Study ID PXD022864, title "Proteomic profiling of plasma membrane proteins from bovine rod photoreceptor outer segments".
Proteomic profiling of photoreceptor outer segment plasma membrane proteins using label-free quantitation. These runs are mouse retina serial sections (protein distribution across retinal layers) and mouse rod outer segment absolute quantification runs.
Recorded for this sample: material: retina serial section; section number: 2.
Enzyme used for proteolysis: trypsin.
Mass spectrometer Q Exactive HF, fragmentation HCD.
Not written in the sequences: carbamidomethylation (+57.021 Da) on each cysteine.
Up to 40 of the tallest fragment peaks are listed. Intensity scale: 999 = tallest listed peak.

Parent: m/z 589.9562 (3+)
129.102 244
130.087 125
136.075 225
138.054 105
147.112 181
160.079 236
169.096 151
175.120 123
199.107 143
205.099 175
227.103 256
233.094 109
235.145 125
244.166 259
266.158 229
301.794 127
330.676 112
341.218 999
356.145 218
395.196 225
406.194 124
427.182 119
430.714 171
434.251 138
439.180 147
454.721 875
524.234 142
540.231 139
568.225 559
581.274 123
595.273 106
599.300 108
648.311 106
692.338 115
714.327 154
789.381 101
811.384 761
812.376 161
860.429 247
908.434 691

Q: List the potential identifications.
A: HKPAPEEAPPDEEPPK
Posterior probability: 99%

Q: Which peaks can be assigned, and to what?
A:
y(1)-H2O+ 129.102
y(1)-NH3+ 130.087
y(1)+ 147.112
int. PA 169.096
int. PE-CO 199.107
int. PE 227.103
y(2)+ 244.166
b(2)+ 266.158
b(6)++ 330.676
y(3)+ 341.218
int. PEE 356.145
b(7)++ 395.196
y(7)++ 406.194
int. APEE 427.182
b(8)++ 430.714
b(4)+ 434.251
int. PPDE 439.180
y(8)++ 454.721
int. PAPEE 524.234
int. PPDEE 568.225
int. PAPEEA 595.273
y(5)+ 599.300
y(6)+ 714.327
b(7)+ 789.381
y(7)+ 811.384
b(8)+ 860.429
y(8)+ 908.434

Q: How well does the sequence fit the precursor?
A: Theoretical m/z 589.9565; mass error -0.4 ppm.